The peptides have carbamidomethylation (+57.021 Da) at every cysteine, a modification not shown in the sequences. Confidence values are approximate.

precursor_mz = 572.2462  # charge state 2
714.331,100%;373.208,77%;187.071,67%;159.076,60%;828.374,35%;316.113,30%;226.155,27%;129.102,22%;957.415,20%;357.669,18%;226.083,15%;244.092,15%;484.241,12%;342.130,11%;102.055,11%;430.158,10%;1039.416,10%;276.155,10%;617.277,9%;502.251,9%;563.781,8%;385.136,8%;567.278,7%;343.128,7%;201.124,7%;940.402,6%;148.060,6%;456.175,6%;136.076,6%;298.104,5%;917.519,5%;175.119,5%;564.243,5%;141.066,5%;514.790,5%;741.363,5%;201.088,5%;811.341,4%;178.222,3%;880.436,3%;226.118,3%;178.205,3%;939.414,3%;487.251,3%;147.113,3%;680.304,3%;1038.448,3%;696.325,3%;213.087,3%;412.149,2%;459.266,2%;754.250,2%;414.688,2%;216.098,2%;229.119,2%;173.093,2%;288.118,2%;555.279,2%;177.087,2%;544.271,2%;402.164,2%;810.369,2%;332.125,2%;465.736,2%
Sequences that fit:
- DAENPDEPKE | 0.99
Elemental formula: C46H70N12O22 | Matched intensity: 81% | Bonds covered: 8 of 9 | Observed mass: 1142.478 Da | Termini: one end was not made by the enzyme
Ion assignments: 102.055 imm(E); 148.060 y1; 159.076 a2; 173.093 int. AE-28; 187.071 b2; 201.088 int. AE; 213.087 int. PD; 216.098 int. EN-28; 226.083 int. EN-18; 226.155 int. PK; 244.092 int. EN; 276.155 y2; 288.118 a3; 298.104 b3-18; 316.113 b3; 342.130 int. PDE; 357.669 y6^2; 373.208 y3; 402.164 a4; 412.149 b4-18; 414.688 y7^2; 430.158 b4; 456.175 int. ENPD; 484.241 y4-18; 502.251 y4; 567.278 int. PDEPK; 617.277 y5; 696.325 y6-18; 714.331 y6; 754.250 b7-17; 810.369 y7-18; 811.341 y7-17; 828.374 y7; 939.414 y8-18; 957.415 y8

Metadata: Recorded for this sample: run type: standard; material: synthetic tryptic peptide pool. Run on Orbitrap Fusion ETD, fragmented with HCD. Origin: chemical peptide synthesis.